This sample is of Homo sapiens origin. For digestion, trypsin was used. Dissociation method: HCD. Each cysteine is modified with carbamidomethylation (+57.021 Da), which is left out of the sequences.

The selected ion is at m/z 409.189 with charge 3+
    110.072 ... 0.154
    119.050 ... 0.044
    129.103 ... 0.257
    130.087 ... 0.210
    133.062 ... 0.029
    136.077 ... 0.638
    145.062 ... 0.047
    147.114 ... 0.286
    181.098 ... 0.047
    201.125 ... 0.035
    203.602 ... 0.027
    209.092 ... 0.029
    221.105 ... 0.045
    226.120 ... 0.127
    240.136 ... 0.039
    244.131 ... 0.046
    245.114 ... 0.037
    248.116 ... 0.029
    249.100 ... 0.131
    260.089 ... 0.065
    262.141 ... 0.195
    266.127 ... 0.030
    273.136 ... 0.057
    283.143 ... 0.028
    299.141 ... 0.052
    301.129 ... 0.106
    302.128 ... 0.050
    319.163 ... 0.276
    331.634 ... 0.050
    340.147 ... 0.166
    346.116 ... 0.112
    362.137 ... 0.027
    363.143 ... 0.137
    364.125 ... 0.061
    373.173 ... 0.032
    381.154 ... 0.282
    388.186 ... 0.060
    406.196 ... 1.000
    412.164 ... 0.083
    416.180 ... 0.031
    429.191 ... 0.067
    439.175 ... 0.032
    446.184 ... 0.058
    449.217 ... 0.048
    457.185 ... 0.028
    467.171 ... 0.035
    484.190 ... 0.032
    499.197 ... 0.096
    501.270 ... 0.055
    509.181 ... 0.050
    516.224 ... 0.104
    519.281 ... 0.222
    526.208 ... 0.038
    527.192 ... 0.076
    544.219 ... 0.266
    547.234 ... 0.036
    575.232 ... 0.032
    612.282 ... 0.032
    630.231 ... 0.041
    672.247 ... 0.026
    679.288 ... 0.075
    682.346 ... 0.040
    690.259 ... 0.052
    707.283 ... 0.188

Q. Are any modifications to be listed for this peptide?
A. Nope.

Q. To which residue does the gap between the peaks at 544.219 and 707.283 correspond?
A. The interval measures 163.064 and matches tyrosine (Y), residue mass 163.063.

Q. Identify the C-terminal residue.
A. Lysine, symbol K.

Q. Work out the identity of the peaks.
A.
- 147.114: y1 +K
- 262.141: y2 +D
- 319.163: y3 +G
- 406.196: y4 +S
- 203.602: y4++
- 519.281: y5 +L
- 682.346: y6 +Y
- 381.154: b3 +DQH
- 544.219: b4 +Y
- 707.283: b5 +Y
- 129.103: y1-H2O
- 130.087: y1-NH3
- 244.131: y2-H2O
- 245.114: y2-NH3
- 388.186: y4-H2O
- 501.270: y5-H2O
- 363.143: b3-H2O
- 364.125: b3-NH3
- 526.208: b4-H2O
- 527.192: b4-NH3
- 690.259: b5-NH3
- 516.224: a4
- 679.288: a5
- 145.062: SG internal
- 201.125: LS internal
- 260.089: SGD internal
- 266.127: QH internal
- 373.173: LSGD internal
- 429.191: QHY internal
- 110.072: Imm-H
- 136.077: Imm-Y

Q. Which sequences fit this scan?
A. DQHYYLSGDK (0.95)

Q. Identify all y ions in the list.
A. y1, y2, y3, y4, y5 and y6.